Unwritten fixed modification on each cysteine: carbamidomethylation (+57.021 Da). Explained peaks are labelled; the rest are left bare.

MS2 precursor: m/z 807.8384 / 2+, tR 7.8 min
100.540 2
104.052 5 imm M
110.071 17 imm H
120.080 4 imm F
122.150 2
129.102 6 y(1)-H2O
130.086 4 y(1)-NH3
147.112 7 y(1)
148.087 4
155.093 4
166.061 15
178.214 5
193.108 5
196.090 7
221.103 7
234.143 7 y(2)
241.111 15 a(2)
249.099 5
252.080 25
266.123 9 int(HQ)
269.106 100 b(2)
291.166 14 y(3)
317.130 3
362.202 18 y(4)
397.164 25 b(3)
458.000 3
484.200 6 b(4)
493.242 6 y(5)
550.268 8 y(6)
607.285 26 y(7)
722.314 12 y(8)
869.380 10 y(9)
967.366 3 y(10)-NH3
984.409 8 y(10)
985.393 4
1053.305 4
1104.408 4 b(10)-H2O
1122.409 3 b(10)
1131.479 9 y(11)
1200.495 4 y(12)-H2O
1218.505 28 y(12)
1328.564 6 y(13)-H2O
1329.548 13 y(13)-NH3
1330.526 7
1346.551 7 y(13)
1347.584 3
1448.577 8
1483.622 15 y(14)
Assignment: MHQSFDFDGGMAGSK (confidence 0.99)
Modified residues: none | Calculated mass: 1613.6603 Da | Error: +1.2 ppm | Matched intensity: 78% | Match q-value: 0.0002 | Measured neutral mass: 1613.662 Da | Order not fixed by the main ion series: none

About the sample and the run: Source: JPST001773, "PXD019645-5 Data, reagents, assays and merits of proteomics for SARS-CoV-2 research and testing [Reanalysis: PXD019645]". Deep-scale proteomes of cell line models used in SARS-CoV-2 research (Calu-3, Caco-2, ACE2-transfected A549, Vero E6) and proteome changes upon viral infection of Vero E6 cells, reanalysed here. The proteins underwent trypsin digestion. Instrument for these spectra: Orbitrap Fusion Lumos.